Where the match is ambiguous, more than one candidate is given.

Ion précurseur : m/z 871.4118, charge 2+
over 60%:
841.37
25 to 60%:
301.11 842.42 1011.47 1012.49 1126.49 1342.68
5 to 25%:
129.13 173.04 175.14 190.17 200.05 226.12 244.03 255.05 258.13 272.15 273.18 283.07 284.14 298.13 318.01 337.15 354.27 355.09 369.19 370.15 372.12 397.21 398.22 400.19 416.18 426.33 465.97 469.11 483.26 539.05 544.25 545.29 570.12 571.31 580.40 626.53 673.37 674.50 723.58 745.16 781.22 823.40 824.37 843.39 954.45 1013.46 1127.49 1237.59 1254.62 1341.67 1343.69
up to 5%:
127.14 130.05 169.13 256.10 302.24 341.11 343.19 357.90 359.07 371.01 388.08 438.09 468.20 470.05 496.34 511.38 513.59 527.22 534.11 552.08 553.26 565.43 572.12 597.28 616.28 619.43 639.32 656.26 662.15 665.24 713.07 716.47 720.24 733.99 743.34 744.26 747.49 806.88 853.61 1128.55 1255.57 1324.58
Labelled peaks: 175.14 (y1), 272.15 (y2), 400.19 (y3), 841.37 (y7), 954.45 (y8), 1254.62 (y10), 244.03 (b2), 1342.68 (b11), 255.05 (y2-NH3), 496.34 (y4-NH3), 823.40 (y7-H2O), 1237.59 (y10-NH3), 226.12 (b2-H2O), 355.09 (b3-H2O), 1324.58 (b11-H2O), 842.42 (y7 iso1), 1255.57 (y10 iso1), 1343.69 (b11 iso1)
Ranked matches: {"QDEDGY(ph)ITLNIKPR": "98%"}
Modified residues: phosphorylation on Y6; Elemental formula: C72H117N20O28P; Mass error: +0.4 ppm; From protein: C-type lectin domain family 1 member B (Clec1b, Q9JL99); Taxon: Mus musculus; Order not shown by the fragments: Q1-D2, E3-D4, G5-Y6, T8-I11

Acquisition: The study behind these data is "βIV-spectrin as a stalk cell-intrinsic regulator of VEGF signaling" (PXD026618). The sample is from Mus musculus. The study asks how the cytoskeletal protein betaIV-spectrin regulates sprouting angiogenesis and VEGF receptor 2 signaling. Proteomes and phosphoproteomes of control and betaIV-spectrin knockdown (shRNA) mouse embryonic endothelial cells were compared by label-free LC-MS/MS. Sample conditions: material: endothelial cells. Instrument of acquisition: Orbitrap Fusion Lumos. Low-resolution MS/MS; allow 0.5 m/z on fragment masses.